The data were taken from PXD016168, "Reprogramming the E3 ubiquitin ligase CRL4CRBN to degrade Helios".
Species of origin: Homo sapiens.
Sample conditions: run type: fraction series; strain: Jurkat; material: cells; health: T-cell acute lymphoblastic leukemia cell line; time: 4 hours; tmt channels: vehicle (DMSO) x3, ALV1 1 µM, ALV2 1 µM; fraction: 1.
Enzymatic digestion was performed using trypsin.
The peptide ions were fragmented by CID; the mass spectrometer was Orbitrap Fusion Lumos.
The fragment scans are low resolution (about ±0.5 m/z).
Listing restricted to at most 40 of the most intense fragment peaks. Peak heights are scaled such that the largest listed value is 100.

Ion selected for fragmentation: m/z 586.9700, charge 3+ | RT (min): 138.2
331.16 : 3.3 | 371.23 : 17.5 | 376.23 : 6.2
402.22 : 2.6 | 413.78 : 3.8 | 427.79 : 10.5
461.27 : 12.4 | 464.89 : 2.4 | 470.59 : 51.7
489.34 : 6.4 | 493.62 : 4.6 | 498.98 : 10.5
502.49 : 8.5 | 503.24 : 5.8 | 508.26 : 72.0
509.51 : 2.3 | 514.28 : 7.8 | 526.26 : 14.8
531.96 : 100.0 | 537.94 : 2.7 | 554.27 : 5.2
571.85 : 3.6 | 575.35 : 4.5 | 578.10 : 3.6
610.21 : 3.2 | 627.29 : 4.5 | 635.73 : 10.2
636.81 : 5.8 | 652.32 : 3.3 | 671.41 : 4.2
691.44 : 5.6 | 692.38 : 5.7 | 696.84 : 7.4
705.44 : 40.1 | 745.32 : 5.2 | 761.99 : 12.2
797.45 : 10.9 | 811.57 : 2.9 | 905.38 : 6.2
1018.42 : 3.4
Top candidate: (+229.16)-FHINLC(+57.02)SGNHIAF (confidence 99%)
Elemental formula: C77[13C]4H120N21[15N]O20S | Precursor mass error: +0.4 ppm | Bonds covered: 8 of 12 | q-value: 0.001 | Taxon: Homo sapiens | Measured neutral mass: 1757.888 Da | Residues the ladder does not order: F1-H2, S7-H10
Peak identities:
  745.32 y7+
  905.38 y8+
  1018.42 y9+
  514.28 b2+
  627.29 b3+
  371.23 b4++
  427.79 b5++
  705.44 b10++
  470.59 b10+++
  761.99 b11++
  797.45 b12++
  531.96 b12+++
  498.98 b6-H2O++
  508.26 b6++ or b11+++
  526.26 b12-H2O+++ or b12-NH3+++